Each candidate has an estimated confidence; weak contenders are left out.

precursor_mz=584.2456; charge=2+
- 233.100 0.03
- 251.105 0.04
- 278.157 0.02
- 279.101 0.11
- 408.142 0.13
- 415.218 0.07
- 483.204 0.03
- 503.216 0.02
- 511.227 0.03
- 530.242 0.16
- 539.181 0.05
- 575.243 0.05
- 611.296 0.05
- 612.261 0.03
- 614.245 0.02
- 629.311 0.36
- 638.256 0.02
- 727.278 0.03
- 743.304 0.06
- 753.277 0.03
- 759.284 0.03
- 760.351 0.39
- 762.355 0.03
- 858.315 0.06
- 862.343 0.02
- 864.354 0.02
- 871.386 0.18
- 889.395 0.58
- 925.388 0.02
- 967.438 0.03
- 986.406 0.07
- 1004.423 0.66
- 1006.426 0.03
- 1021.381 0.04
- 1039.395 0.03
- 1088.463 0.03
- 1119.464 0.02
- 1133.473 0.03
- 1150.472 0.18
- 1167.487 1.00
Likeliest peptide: YDEMVDHMK
Conf.: 0.99
Formula: C49H74N12O17S2 | Intensity explained: 84% | Bonds covered: 8 of 8 | Residues whose order the peaks leave open: none
Annotation:
mz,ion
251.105,a2
278.157,y2
279.101,b2
408.142,b3
415.218,y3
483.204,int MVDH
530.242,y4
539.181,b4
575.243,p-H2O^2
611.296,y5-H2O
629.311,y5
638.256,b5
753.277,b6
760.351,y6
871.386,y7-H2O
889.395,y7
986.406,y8-H2O
1004.423,y8
1021.381,b8
1167.487,p

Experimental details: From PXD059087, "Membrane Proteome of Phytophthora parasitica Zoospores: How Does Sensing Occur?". The sample derives from Phytophthora nicotianae. Sample details: material: zoospore flagella membrane fraction; time: zoospore stage; medium: V8 liquid medium, then 2% water agar for 7 days, zoospores released in water; extract: membrane-enriched (Mem-PER), SDS-PAGE gel band in-gel tryptic digest. The protease used was trypsin. Acquisition was done on timsTOF Pro.